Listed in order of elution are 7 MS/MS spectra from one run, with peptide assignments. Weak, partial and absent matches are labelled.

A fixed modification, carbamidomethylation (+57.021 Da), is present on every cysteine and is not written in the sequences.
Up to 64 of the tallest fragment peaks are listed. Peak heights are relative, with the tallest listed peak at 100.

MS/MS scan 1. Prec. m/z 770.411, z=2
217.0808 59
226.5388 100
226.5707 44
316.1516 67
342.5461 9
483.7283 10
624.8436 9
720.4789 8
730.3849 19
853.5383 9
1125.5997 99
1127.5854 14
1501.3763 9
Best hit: SEVVPANILQAQRD, probable, 90%
Measured neutral mass: 1538.807 Da | Specificity: one end was not made by the enzyme
Matched peaks:
217.0808 59 b(2)
226.5388 100 ?
226.5707 44 ?
316.1516 67 b(3)
342.5461 9 ?
483.7283 10 ?
624.8436 9 ?
720.4789 8 ?
730.3849 19 y(6)
853.5383 9 ?
1125.5997 99 y(10)
1127.5854 14 ?
1501.3763 9 ?

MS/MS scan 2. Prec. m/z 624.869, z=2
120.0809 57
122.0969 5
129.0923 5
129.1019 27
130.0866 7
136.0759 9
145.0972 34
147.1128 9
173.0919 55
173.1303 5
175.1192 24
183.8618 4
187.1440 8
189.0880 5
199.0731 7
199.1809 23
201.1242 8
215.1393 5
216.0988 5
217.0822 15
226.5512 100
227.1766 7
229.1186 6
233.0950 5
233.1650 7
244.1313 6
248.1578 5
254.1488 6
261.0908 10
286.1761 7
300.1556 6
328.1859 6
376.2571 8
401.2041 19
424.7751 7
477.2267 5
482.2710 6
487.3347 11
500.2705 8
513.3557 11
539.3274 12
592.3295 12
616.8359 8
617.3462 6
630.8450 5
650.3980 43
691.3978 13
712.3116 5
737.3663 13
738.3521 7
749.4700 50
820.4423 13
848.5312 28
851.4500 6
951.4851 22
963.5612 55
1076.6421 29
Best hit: TALDVVYALKR, secure, 99%
Measured neutral mass: 1247.723 Da | Specificity: one end was not made by the enzyme
Matched peaks:
120.0809 57 ?
122.0969 5 ?
129.0923 5 ?
129.1019 27 ?
130.0866 7 ?
136.0759 9 imm(Y)
145.0972 34 a(2)
147.1128 9 ?
173.0919 55 b(2)
173.1303 5 ?
175.1192 24 y(1)
183.8618 4 ?
187.1440 8 ?
189.0880 5 ?
199.0731 7 ?
199.1809 23 ?
201.1242 8 LD-CO internal
215.1393 5 ?
216.0988 5 ?
217.0822 15 ?
226.5512 100 ?
227.1766 7 ?
229.1186 6 LD internal
233.0950 5 ?
233.1650 7 ?
244.1313 6 ?
248.1578 5 ?
254.1488 6 ?
261.0908 10 ?
286.1761 7 b(3)
300.1556 6 ALD internal
328.1859 6 LDV internal
376.2571 8 ?
401.2041 19 b(4)
424.7751 7 y(7)(2+)
477.2267 5 ?
482.2710 6 ?
487.3347 11 y(4)
500.2705 8 b(5)
513.3557 11 ?
539.3274 12 ?
592.3295 12 ?
616.8359 8 ?
617.3462 6 ?
630.8450 5 ?
650.3980 43 y(5)
691.3978 13 ?
712.3116 5 ?
737.3663 13 ?
738.3521 7 ?
749.4700 50 y(6)
820.4423 13 ?
848.5312 28 y(7)
851.4500 6 ?
951.4851 22 ?
963.5612 55 y(8)
1076.6421 29 y(9)

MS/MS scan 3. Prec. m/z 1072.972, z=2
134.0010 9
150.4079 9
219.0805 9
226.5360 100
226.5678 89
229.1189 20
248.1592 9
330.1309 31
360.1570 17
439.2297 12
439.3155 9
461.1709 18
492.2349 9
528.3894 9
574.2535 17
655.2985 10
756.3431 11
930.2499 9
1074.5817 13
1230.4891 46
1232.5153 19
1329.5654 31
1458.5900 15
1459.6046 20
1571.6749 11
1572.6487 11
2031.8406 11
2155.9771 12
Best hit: IDVDMLEVGN(deam)GNMTYDETK, favoured, 75%; alternatively IDVDMLEVGNGN(deam)MTYDETK, outside chance, 20%
Localization is not certain.
Measured neutral mass: 2143.929 Da
Matched peaks, taking the likeliest candidate:
134.0010 9 ?
150.4079 9 ?
219.0805 9 ?
226.5360 100 ?
226.5678 89 ?
229.1189 20 b(2)
248.1592 9 y(2)
330.1309 31 DVD internal
360.1570 17 DML internal
439.2297 12 ?
439.3155 9 ?
461.1709 18 DVDM internal
492.2349 9 y(4)
528.3894 9 ?
574.2535 17 b(5)
655.2985 10 y(5)
756.3431 11 y(6)
930.2499 9 ?
1074.5817 13 ?
1230.4891 46 y(11)
1232.5153 19 ?
1329.5654 31 y(12)
1458.5900 15 y(13)
1459.6046 20 y(13) iso1
1571.6749 11 y(14)
1572.6487 11 ?
2031.8406 11 y(18)
2155.9771 12 ?

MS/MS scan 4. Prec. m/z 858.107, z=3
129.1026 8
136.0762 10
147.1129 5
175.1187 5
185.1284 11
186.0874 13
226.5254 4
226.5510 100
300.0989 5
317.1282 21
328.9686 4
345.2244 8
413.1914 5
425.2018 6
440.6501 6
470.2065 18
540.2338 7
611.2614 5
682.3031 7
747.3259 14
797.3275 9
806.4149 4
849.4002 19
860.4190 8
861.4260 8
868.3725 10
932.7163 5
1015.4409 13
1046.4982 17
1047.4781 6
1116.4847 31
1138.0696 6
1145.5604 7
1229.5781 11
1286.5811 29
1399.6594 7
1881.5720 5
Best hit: LALPQGDKIQAEYVWIDGDDGLR, probable, 90%
Measured neutral mass: 2571.299 Da | Specificity: one end was not made by the enzyme
Matched peaks:
129.1026 8 ?
136.0762 10 imm(Y)
147.1129 5 ?
175.1187 5 y(1)
185.1284 11 b(2)
186.0874 13 ?
226.5254 4 ?
226.5510 100 ?
300.0989 5 ?
317.1282 21 ?
328.9686 4 ?
345.2244 8 y(3)
413.1914 5 ?
425.2018 6 ?
440.6501 6 ?
470.2065 18 ?
540.2338 7 ?
611.2614 5 ?
682.3031 7 ?
747.3259 14 y(7)
797.3275 9 ?
806.4149 4 ?
849.4002 19 ?
860.4190 8 y(8)
861.4260 8 y(8) iso1
868.3725 10 ?
932.7163 5 ?
1015.4409 13 ?
1046.4982 17 y(9)
1047.4781 6 ?
1116.4847 31 ?
1138.0696 6 ?
1145.5604 7 y(10)
1229.5781 11 ?
1286.5811 29 ?
1399.6594 7 ?
1881.5720 5 ?

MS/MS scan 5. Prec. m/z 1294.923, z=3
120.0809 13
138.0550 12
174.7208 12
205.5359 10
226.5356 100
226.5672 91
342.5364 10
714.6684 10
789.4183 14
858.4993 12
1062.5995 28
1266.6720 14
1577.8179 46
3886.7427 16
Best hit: SSDEGLYDEKQSSMDELGGFEPTDTTGFIQIESIR selected as M+1, uncertain, 50%; alternatively SSDEGLYDEKESSMDELGGFEPTDTTGFIQIESIR, outside chance, 10%; alternatively anything else, uncertain, 40%
The fragments do not clearly separate these candidates.
Measured neutral mass: 3881.747 Da (M+1 peak)
Matched peaks, taking the likeliest candidate:
120.0809 13 imm(F)
138.0550 12 ?
174.7208 12 ?
205.5359 10 ?
226.5356 100 ?
226.5672 91 ?
342.5364 10 ?
714.6684 10 ?
789.4183 14 y(14)(2+)
858.4993 12 y(7)
1062.5995 28 y(9)
1266.6720 14 ?
1577.8179 46 y(14)
3886.7427 16 ?

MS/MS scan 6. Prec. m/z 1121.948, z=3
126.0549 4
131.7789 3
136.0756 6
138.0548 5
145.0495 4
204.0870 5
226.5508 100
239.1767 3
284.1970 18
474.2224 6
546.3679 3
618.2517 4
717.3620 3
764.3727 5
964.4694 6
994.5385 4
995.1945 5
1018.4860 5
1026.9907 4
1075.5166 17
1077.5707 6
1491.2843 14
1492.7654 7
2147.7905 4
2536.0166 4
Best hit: IGIVPQGGNTGLVGGSVPVKDELVLSLGSMNSVR(me), outside chance, 35%; alternatively anything else, favoured, 65%
Measured neutral mass: 3362.822 Da
Matched peaks:
126.0549 4 ?
131.7789 3 ?
136.0756 6 ?
138.0548 5 ?
145.0495 4 ?
204.0870 5 ?
226.5508 100 ?
239.1767 3 ?
284.1970 18 b(3)
474.2224 6 ?
546.3679 3 ?
618.2517 4 ?
717.3620 3 ?
764.3727 5 y(7)
964.4694 6 ?
994.5385 4 b(11)
995.1945 5 ?
1018.4860 5 ?
1026.9907 4 ?
1075.5166 17 ?
1077.5707 6 y(10)
1491.2843 14 y(30)(2+)
1492.7654 7 ?
2147.7905 4 ?
2536.0166 4 ?

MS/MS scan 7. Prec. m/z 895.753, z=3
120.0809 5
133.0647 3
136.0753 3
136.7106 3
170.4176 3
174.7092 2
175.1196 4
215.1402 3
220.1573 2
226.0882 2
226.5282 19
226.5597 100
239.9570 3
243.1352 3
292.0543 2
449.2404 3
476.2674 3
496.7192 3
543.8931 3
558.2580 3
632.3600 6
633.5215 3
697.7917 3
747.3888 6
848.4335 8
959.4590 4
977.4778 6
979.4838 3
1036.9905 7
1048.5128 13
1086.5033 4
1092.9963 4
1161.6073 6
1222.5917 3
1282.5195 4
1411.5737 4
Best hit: IENQQGVDNFDEILAETDGVMVAR with a sodium ion in place of a proton (+21.982 Da); the site is not settled, probable, 90%
Measured neutral mass: 2684.237 Da
Matched peaks:
120.0809 5 imm(F)
133.0647 3 ?
136.0753 3 ?
136.7106 3 ?
170.4176 3 ?
174.7092 2 ?
175.1196 4 y(1)
215.1402 3 a(2)
220.1573 2 ?
226.0882 2 ?
226.5282 19 ?
226.5597 100 ?
239.9570 3 ?
243.1352 3 b(2)
292.0543 2 ?
449.2404 3 ?
476.2674 3 y(4)
496.7192 3 ?
543.8931 3 ?
558.2580 3 ?
632.3600 6 y(6)
633.5215 3 ?
697.7917 3 ?
747.3888 6 y(7)
848.4335 8 y(8)
959.4590 4 y(9)-H2O
977.4778 6 y(9)
979.4838 3 ?
1036.9905 7 y(19)(2+)
1048.5128 13 y(10)
1086.5033 4 ?
1092.9963 4 ?
1161.6073 6 y(11)
1222.5917 3 ?
1282.5195 4 b(11)
1411.5737 4 b(12)

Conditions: The sample was sourced from Fomitopsis pinicola. The digestion used trypsin. For these measurements the instrument was Orbitrap Exploris 480.